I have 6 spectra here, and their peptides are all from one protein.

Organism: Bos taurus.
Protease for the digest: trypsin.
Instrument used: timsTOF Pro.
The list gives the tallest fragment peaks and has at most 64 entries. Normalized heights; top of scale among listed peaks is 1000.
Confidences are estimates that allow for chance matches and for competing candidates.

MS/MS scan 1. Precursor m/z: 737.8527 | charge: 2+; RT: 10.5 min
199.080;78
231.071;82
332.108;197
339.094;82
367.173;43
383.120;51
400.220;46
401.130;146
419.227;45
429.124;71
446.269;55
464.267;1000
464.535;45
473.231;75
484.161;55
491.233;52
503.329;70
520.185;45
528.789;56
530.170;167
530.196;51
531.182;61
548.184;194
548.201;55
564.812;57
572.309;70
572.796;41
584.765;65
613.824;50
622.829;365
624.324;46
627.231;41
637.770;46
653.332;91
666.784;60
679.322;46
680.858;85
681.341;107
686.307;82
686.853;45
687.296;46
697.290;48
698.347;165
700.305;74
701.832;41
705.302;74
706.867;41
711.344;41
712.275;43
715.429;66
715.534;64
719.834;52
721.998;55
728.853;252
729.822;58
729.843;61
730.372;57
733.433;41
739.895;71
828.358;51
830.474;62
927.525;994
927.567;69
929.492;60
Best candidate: DDTSEPPTETVRK (confidence 0.99)
Matched peaks: 332.108 b3, 401.130 b4-H2O, 464.267 y8++, 503.329 y4, 520.185 a5, 528.789 y9++, 530.170 b5-H2O, 548.184 b5, 572.309 y10++, 613.824 y11-H2O++, 622.829 y11++, 627.231 b6-H2O, 728.853 precursor-H2O++, 830.474 y7, 927.525 y8

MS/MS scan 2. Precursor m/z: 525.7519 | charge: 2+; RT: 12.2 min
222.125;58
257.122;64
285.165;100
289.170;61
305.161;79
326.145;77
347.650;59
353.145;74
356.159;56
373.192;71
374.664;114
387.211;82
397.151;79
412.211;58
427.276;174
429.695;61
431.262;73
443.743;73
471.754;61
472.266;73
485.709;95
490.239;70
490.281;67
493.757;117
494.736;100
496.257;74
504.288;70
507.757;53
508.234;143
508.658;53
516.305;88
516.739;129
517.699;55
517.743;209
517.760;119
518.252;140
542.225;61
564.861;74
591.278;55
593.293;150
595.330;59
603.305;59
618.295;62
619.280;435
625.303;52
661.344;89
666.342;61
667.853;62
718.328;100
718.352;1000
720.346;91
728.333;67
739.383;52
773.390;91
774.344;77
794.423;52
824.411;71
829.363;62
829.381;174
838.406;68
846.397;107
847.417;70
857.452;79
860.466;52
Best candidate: [Carbamidomethyl]-FQVENSNR (confidence 0.90)
Matched peaks: 305.161 a2, 490.239 y4, 516.739 precursor-H2O++, 619.280 y5, 718.352 y6, 829.381 y7-NH3, 846.397 y7

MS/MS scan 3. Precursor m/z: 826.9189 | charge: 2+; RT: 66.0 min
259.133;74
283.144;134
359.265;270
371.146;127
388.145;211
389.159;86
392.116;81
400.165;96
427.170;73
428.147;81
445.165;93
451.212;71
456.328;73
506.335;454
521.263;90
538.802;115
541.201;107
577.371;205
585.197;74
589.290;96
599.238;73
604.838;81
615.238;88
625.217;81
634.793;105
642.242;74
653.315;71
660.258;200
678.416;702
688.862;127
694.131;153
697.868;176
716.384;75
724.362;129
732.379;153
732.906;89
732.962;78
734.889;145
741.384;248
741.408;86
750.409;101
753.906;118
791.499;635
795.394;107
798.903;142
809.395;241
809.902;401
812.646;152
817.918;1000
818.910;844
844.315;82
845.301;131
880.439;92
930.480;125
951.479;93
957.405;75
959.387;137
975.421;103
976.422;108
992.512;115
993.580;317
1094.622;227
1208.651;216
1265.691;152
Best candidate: GNSEGNTW[Oxidation]LTAFVLK (confidence 0.90)
Matched peaks: 359.265 y3, 388.145 b4, 428.147 b5-NH3, 445.165 b5, 506.335 y4, 538.802 y9-H2O++, 541.201 b6-H2O, 577.371 y5, 604.838 y10++, 642.242 b7-H2O, 660.258 b7, 678.416 y6, 688.862 y12-H2O++, 697.868 y12++, 732.379 y13-H2O++, 741.384 y13++, 791.499 y7, 817.918 precursor-H2O++, 844.315 b8-H2O, 845.301 b8-NH3, 957.405 b9-H2O, 975.421 b9, 976.422 b9 isotope, 993.580 y8, 1094.622 y9, 1208.651 y10, 1265.691 y11

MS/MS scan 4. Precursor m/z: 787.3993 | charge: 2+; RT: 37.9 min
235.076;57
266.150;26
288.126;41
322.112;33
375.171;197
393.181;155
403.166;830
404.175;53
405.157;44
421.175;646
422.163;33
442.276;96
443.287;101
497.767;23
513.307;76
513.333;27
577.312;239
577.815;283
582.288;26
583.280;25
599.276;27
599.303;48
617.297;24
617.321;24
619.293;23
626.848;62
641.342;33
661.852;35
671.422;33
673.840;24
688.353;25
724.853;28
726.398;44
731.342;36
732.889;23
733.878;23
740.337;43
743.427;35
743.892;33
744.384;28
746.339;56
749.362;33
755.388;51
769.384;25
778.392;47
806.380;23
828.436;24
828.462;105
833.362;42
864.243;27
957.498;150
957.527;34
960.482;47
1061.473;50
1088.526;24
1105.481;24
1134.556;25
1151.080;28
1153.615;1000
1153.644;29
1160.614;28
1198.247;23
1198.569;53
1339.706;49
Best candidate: SM[Oxidation]SVPVESDIAPVAR (confidence 0.99)
Matched peaks: 235.076 b2, 322.112 b3, 393.181 a4, 403.166 b4-H2O, 421.175 b4, 442.276 y4, 513.307 y5, 577.312 y11++, 577.815 y11++ isotope, 599.276 b6-H2O, 617.297 b6, 626.848 y12++, 661.852 y13-NH3++, 743.892 y14++, 746.339 b7, 778.392 precursor-H2O++, 828.462 y8, 833.362 b8, 957.498 y9, 1061.473 b10, 1153.615 y11, 1339.706 y13

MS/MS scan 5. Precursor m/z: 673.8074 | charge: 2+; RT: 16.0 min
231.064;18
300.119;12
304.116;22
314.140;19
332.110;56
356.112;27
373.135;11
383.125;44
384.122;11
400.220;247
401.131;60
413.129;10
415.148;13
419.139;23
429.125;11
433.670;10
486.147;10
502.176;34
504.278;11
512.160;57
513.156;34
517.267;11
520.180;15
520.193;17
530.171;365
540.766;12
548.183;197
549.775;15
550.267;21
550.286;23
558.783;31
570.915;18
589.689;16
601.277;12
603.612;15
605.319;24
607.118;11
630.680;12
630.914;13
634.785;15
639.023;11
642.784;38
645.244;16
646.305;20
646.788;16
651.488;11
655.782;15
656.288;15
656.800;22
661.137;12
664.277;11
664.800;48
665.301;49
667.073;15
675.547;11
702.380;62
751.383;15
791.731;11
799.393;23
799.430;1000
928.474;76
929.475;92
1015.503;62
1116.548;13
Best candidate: DDTSEPPTETVR (confidence 0.99)
Matched peaks: 231.064 b2, 304.116 a3, 332.110 b3, 400.220 y7++, 401.131 b4-H2O, 419.139 b4, 504.278 y4, 530.171 b5-H2O, 548.183 b5, 549.775 y10-H2O++, 550.267 y10-NH3++, 558.783 y10++, 605.319 y5, 645.244 b6, 664.800 precursor-H2O++, 665.301 precursor-NH3++, 702.380 y6, 799.430 y7, 928.474 y8, 1015.503 y9, 1116.548 y10

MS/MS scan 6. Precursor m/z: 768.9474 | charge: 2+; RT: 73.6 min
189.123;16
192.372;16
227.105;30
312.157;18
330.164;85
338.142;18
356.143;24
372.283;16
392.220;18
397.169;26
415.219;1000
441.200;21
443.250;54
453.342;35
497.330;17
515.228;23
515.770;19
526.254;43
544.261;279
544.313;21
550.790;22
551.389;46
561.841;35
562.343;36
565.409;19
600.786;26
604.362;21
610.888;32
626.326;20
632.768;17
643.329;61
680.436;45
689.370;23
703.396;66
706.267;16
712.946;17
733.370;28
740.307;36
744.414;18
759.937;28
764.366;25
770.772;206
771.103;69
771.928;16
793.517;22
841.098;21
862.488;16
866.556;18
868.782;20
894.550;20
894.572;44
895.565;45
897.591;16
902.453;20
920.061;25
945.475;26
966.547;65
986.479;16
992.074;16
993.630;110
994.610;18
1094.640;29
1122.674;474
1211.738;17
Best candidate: DTIIKPLLVEPEGL (confidence 0.99)
Matched peaks: 189.123 y2, 312.157 b3-H2O, 330.164 b3, 356.143 int EPE, 415.219 y4, 443.250 b4, 526.254 y5-H2O, 544.261 y5, 561.841 b10++, 562.343 b10++ isotope, 604.362 y11++, 643.329 y6, 703.396 b13++, 759.937 precursor-H2O++, 894.572 b8, 966.547 y9, 993.630 b9, 1094.640 y10, 1122.674 b10

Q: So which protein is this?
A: Alpha-2-macroglobulin (A2M, Q7SIH1).